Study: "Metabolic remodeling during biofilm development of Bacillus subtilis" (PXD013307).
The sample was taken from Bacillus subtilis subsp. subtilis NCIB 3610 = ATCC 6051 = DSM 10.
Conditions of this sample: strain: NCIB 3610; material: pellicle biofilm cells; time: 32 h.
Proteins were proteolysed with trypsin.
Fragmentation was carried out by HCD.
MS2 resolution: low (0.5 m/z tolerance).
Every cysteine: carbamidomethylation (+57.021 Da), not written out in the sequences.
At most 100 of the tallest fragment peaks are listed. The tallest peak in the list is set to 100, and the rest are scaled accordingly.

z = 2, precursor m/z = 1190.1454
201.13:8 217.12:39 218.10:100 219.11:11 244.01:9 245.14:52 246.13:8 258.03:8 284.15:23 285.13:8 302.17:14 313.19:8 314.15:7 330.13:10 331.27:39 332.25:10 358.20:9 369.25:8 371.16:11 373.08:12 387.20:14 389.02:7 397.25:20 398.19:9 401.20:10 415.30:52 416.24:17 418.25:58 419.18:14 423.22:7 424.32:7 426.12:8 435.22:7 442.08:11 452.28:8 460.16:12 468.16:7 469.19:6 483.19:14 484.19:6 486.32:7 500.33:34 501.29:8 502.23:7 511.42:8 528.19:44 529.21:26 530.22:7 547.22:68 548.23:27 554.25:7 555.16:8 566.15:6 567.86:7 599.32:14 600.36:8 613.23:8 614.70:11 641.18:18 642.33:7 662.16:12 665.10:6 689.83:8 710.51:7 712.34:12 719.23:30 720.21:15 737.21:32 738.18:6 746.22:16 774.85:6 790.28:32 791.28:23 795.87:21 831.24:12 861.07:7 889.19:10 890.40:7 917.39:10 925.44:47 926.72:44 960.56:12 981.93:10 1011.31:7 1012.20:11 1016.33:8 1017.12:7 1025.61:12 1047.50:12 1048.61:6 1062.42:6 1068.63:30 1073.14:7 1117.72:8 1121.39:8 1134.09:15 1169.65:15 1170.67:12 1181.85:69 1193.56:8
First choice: LMLGILAGRPFYSAVAGDESIAK
Probability correct: 0.99
Mods: none
Backbone bonds with an ion: 17 of 22
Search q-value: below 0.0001
Taxon: Bacillus subtilis
Precursor neutral mass: 2378.276 Da
Order taken from the database: L1-M2, G8-R9, P10-F11, A14-V15, A22-K23
Identified fragments: 218.10 -> y2 | 547.22 -> y5 | 418.25 -> y4 | 245.14 -> b2 | 415.30 -> b4 | 925.44 -> b9 | 528.19 -> b5 | 926.72 -> y18^2 | 217.12 -> a2 | 331.27 -> y3 | 790.28 -> y8 | 719.23 -> y7 | 548.23 -> y5 isotope | 641.18 -> b6 | 416.24 -> b4 isotope | 1169.65 -> b11 | 720.21 -> y7 isotope | 387.20 -> a4 | 419.18 -> y4 isotope | 1047.50 -> y11 | 960.56 -> y10 | 712.34 -> b7 | 1170.67 -> b11 isotope | 662.16 -> y6 | 330.13 -> a3 | 401.20 -> y4-NH3 | 358.20 -> b3 | 613.23 -> a6 | 313.19 -> y3-H2O | 201.13 -> y2-NH3 | 642.33 -> b6 isotope | 1048.61 -> y11 isotope